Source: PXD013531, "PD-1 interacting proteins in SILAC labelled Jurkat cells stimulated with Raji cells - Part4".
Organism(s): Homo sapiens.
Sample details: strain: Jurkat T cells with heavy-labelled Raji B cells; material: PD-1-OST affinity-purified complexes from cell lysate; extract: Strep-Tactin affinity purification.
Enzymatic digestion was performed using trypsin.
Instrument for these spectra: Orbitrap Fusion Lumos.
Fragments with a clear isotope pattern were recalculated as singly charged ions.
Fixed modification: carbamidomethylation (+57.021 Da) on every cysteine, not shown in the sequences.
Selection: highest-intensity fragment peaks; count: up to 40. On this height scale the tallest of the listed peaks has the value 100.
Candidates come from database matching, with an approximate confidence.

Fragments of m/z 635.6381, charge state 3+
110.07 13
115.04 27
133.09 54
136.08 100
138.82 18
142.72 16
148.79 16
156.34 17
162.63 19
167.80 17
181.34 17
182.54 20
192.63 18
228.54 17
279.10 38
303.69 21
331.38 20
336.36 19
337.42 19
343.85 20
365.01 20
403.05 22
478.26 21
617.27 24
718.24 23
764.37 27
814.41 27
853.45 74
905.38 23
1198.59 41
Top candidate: YDVDTLDMVFLDHWK[Label:13C(6)15N(2)] (highly likely, 85%)
Modifications: a heavy SILAC label on K15 | Molecular formula: C82[13C]6H125N17[15N]2O26S | Calculated monoisotopic mass: 1903.8906 Da | Error: +1.0 ppm | Backbone bonds with an ion: 5 of 14 | Precursor neutral mass: 1903.892 Da
Assignments:
110.07 13 imm. H
115.04 27 unknown
133.09 54 unknown
136.08 100 imm. Y
138.82 18 unknown
142.72 16 unknown
148.79 16 unknown
156.34 17 unknown
162.63 19 unknown
167.80 17 unknown
181.34 17 unknown
182.54 20 unknown
192.63 18 unknown
228.54 17 unknown
279.10 38 b2+
303.69 21 unknown
331.38 20 unknown
336.36 19 unknown
337.42 19 unknown
343.85 20 unknown
365.01 20 unknown
403.05 22 unknown
478.26 21 y3+
617.27 24 unknown
718.24 23 unknown
764.37 27 y12++
814.41 27 unknown
853.45 74 y6+
905.38 23 unknown
1198.59 41 y9+